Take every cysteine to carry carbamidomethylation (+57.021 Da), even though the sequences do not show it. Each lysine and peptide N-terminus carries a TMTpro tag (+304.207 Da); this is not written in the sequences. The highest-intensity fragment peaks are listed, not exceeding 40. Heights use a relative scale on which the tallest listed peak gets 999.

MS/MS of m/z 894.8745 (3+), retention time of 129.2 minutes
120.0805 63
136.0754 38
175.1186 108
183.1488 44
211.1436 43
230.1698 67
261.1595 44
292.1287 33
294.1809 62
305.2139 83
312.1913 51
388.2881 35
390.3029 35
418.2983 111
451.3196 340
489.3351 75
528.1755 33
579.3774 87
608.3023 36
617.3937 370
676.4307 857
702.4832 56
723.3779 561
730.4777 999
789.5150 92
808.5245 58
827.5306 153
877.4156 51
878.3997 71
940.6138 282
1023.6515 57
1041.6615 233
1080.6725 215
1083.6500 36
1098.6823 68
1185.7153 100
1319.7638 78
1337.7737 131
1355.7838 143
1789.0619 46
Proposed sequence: IAQLPLTGSTSIIFFLPQK (0.99)
Modified residues: only the fixed ones; Monoisotopic mass: 2681.6017 Da; Error: -0.0 ppm; Backbone bonds with an ion: 14 of 18; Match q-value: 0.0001; Protein match: Pigment epithelium-derived factor (SERPINF1, Q95121); Protein positions: 261-279; Species: Bos taurus
Labelled peaks: 120.0805 -> immonium F, 183.1488 -> int(LP-CO), 211.1436 -> int(LP), 261.1595 -> int(IF), 294.1809 -> int(PLT-H2O), 305.2139 -> tag ion, 312.1913 -> int(PLT), 390.3029 -> a1, 418.2983 -> b1, 451.3196 -> y1, 489.3351 -> b2, 579.3774 -> y2, 617.3937 -> b3, 676.4307 -> y3, 702.4832 -> a4, 730.4777 -> b4, 789.5150 -> y4, 827.5306 -> b5, 940.6138 -> b6, 1023.6515 -> b7-H2O, 1041.6615 -> b7, 1080.6725 -> b8-H2O, 1083.6500 -> y6, 1098.6823 -> b8, 1185.7153 -> b9, 1355.7838 -> b11-H2O

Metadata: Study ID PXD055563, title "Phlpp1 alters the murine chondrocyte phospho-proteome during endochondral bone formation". Sample from Mus musculus. Recorded for this sample: material: chondrocytes; extract: total protein (unenriched); fraction: 07. Protein cleavage by trypsin. MS/MS acquired on Orbitrap Fusion Lumos.